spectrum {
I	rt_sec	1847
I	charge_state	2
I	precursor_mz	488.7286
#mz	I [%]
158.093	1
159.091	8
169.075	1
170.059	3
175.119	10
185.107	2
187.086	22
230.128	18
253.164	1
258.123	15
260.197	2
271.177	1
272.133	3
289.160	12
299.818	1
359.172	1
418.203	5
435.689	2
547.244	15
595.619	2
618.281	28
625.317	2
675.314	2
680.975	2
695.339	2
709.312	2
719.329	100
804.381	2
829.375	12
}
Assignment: AWTAEENR
Reliability: 99%
Chemical formula: C41H61N13O15; Calculated mass: 975.4410 Da; Explained intensity: 78%; Backbone bonds with an ion: 6 of 7; Precursor neutral mass: 975.443 Da; Residues the ladder does not order: A1-W2
Ions assigned:
y6 719.329
y5 618.281
a2 230.128
b2 258.123
y4 547.244
y2 289.160
y1 175.119
immonium W 159.091
y3 418.203
y2-NH3 272.133
b3 359.172
y1-NH3 158.093

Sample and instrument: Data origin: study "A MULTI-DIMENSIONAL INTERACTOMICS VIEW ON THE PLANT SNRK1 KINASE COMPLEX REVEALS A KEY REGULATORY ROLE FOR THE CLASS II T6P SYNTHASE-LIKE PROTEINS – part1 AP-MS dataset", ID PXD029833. Taxonomy: Arabidopsis thaliana. The protein sample was treated with trypsin for digestion.